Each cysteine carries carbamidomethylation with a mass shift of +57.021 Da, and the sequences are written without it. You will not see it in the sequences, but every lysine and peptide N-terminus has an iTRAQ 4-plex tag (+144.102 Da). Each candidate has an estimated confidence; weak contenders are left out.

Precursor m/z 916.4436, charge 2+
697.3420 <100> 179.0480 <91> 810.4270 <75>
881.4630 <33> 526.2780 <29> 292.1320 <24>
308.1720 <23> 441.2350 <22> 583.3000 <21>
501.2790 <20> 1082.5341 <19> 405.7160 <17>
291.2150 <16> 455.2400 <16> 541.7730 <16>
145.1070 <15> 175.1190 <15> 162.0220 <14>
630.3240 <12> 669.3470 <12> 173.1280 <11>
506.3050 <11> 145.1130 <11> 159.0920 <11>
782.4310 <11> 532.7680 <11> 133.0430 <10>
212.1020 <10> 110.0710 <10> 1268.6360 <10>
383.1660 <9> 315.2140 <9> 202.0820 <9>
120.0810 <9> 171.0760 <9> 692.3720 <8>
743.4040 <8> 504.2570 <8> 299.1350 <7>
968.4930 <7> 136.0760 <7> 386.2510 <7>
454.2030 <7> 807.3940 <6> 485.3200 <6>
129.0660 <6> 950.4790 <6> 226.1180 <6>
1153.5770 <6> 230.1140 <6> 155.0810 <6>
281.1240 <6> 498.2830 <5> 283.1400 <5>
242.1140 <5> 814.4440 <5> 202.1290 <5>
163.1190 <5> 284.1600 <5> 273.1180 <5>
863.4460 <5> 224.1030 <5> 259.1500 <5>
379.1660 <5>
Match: YFAGNLASGGAAGATSLC, 99%
PTMs: only the fixed ones | Precursor error: +1.9 ppm | Intensity explained: 60% | Bonds covered: 13 of 17 | Neutral mass: 1830.873 Da | Residues whose order the peaks leave open: A12-T15
Matched peaks:
* 120.0810 = imm. F
* 129.0660 = int(AG)
* 133.0430 = imm. C(cam)
* 136.0760 = imm. Y
* 179.0480 = y1
* 202.0820 = int(SGG)
* 212.1020 = int(GAT-H2O)
* 230.1140 = int(GAT)
* 273.1180 = int(ASGG)
* 292.1320 = y2
* 308.1720 = b1
* 379.1660 = y3
* 455.2400 = b2
* 498.2830 = a3
* 526.2780 = b3
* 583.3000 = b4
* 669.3470 = a5
* 697.3420 = b5
* 782.4310 = a6
* 810.4270 = b6
* 863.4460 = b7-H2O
* 881.4630 = b7
* 950.4790 = b8-H2O
* 968.4930 = b8
* 1082.5341 = b10
* 1153.5770 = b11

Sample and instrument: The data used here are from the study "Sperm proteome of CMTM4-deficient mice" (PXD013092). Organism(s): Mus musculus. Recorded for this sample: material: sperm; itraq mix: Cmtm4 knockout and wild type. Protein cleavage by trypsin. Measurements were performed with Q Exactive as the instrument.